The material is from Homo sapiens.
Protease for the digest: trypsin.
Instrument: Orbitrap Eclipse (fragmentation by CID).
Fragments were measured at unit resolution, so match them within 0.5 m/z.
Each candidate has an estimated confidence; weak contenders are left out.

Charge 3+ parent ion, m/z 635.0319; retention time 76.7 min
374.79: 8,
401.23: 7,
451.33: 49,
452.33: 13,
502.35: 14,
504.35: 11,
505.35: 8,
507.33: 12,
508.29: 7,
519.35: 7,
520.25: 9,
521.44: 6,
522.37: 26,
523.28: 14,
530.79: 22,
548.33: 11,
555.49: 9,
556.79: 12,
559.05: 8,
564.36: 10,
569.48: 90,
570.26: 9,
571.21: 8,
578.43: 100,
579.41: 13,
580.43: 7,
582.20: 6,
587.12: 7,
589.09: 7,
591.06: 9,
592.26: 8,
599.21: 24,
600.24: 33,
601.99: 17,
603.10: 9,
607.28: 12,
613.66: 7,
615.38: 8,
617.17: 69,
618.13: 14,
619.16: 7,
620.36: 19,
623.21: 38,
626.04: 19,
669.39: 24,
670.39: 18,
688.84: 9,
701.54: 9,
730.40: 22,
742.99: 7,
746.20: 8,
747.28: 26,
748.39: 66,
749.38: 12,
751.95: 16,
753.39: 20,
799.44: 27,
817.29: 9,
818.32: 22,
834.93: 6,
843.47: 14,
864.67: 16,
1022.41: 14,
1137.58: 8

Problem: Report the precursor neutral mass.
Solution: 1902.074 Da = 3 × (m/z − 1.00728).

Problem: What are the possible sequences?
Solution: [TMTpro]-SLDQPGGTLDLTLIR - very high

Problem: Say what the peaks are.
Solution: 374.79 (b4^2) | 401.23 (y3) | 502.35 (y4) | 530.79 (b8^2) | 569.48 (y11-H2O^2) | 578.43 (y11^2) | 615.38 (y5) | 620.36 (b3) | 701.54 (b11^2) | 730.40 (y6) | 742.99 (b12-H2O^2) | 748.39 (b4) | 749.38 (b4+i) | 751.95 (b12^2) | 799.44 (b13-H2O^2) | 843.47 (y7) | 1137.58 (y11-H2O)

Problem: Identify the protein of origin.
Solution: Transcription intermediary factor 1-beta (TRIM28, Q13263), residues 730 to 744.

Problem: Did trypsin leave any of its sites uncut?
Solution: No missed cleavages.